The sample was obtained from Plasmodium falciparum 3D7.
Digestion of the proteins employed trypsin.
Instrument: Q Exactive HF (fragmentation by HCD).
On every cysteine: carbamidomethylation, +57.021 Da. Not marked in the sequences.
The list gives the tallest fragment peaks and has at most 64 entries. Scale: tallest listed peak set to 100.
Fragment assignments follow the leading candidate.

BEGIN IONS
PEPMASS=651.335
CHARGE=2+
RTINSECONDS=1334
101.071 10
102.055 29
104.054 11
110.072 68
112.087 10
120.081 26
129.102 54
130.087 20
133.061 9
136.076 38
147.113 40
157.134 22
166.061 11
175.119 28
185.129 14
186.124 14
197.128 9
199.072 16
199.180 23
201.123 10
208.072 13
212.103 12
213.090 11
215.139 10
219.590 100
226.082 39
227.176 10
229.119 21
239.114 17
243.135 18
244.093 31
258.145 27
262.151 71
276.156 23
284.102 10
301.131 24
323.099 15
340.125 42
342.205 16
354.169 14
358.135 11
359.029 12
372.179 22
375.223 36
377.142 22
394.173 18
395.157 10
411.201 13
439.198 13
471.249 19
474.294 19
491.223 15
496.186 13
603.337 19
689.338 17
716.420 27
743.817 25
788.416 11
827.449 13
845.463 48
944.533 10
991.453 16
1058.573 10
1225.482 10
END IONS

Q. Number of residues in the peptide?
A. Residues: 11.

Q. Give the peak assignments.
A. 147.113: y1 +K | 276.156: y2 +E | 375.223: y3 +V | 474.294: y4 +V | 603.337: y5 +E | 716.420: y6 +L | 845.463: y7 +E | 944.533: y8 +V | 1058.573: y9 +N | 244.093: b2 +EN | 358.135: b3 +N | 129.102: y1-18 | 130.087: y1-17 | 258.145: y2-18 | 827.449: y7-18 | 226.082: b2-18 | 340.125: b3-18 | 439.198: b4-18 | 102.055: a1 | 342.205: VEL internal | 354.169: ELE-18 internal | 372.179: ELE internal | 471.249: VELE internal

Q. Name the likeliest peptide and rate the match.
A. ENNVELEVVEK
Match probability: 99%
Runners-up: n/a

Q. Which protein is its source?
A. Eukaryotic peptide chain release factor subunit 1 (PF3D7_0212300, O96203), residues 355 to 365.

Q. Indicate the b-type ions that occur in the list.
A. b2 and b3.

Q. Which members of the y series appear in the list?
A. y1, y2, y3, y4, y5, y6, y7, y8 and y9.